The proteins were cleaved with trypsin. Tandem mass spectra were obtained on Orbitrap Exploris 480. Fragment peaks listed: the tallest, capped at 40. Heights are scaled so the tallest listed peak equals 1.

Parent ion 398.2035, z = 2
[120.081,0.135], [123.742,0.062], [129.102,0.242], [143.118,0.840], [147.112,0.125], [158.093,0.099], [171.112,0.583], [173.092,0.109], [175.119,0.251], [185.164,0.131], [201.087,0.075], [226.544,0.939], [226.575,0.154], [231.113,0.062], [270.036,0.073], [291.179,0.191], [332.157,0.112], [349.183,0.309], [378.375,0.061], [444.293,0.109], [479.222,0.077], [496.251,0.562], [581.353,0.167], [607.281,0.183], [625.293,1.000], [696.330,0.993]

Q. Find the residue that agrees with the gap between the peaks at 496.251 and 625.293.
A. The gap amounts to 129.042; the matching residue is glutamate (E) at residue mass 129.043.

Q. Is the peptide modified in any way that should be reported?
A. No modifications to list.

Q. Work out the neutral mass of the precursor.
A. 794.392 Da, the result of (m/z minus 1.00728) times 2.

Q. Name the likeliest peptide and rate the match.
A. VAEFSSR
Est. probability: 0.99

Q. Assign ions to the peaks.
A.
120.081  immonium F
143.118  a2
158.093  y1-NH3
171.112  b2
173.092  internal AE-CO
175.119  y1
201.087  internal AE
332.157  y3-NH3
349.183  y3
479.222  y4-NH3
496.251  y4
607.281  y5-H2O
625.293  y5
696.330  y6

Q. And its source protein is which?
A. Peptidase S8 (CBS1_04230, A0ABX5QSD6), residues 355 to 361.

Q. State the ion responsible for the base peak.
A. For m/z 625.293, the assignment is y5: the last 5 residues (EFSSR), charge 1+.

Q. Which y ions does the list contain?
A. y1, y3, y4, y5 and y6.

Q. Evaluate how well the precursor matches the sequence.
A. Theory gives m/z 398.2034; the error is then +0.2 ppm.